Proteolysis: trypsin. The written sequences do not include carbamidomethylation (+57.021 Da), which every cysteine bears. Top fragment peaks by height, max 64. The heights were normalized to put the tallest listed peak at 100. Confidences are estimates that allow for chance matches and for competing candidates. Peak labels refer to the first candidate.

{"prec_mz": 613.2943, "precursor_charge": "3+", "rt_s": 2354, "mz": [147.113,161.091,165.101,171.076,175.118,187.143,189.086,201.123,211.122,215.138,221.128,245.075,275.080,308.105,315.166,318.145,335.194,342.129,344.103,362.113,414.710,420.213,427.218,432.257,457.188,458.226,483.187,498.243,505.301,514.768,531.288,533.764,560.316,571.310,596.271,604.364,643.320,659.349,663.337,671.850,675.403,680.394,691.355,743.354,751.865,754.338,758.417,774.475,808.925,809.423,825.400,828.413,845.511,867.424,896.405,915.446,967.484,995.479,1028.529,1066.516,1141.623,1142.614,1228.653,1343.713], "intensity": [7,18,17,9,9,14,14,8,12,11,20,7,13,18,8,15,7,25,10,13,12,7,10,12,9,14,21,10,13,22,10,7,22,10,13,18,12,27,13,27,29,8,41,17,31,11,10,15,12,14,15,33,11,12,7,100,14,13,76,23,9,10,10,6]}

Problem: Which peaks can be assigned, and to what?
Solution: 161.09 a(2) | 171.08 b(2)-H2O | 175.12 y(1) | 189.09 b(2) | 201.12 int. SI | 275.08 int. CN | 308.11 int. FC | 315.17 int. NSI | 318.15 b(3)-H2O | 344.10 int. CNS-H2O | 362.11 int. CNS | 414.71 y(7)²⁺ | 432.26 y(4) | 458.23 y(8)²⁺ | 514.77 y(9)²⁺ | 560.32 y(5) | 571.31 y(10)²⁺ | 663.34 y(12)-NH3²⁺ | 671.85 y(12)²⁺ | 691.36 y(6) | 743.35 y(13)-NH3²⁺ | 751.87 y(13)²⁺ | 754.34 b(13)²⁺ | 825.40 y(14)²⁺ | 828.41 y(7) | 915.45 y(8) | 1028.53 y(9) | 1141.62 y(10) | 1228.65 y(11)

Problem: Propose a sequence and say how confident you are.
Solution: STFCNSIISHMQTVGR
How sure: 99%

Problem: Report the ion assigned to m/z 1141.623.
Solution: The peak at m/z 1141.623 is the ion y(10), which here means the last 10 residues (IISHMQTVGR), charge 1+.

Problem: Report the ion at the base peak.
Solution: The signal at m/z 915.446 is annotated y(8): the last 8 residues (SHMQTVGR), charge 1+.

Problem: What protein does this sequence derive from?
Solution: GPN-loop GTPase 3 (GPN3, Q06543), residues 17 to 32.

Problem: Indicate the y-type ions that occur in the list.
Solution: y1, y4, y5, y6, y7, y8, y9, y10, y11, y12, y13 and y14.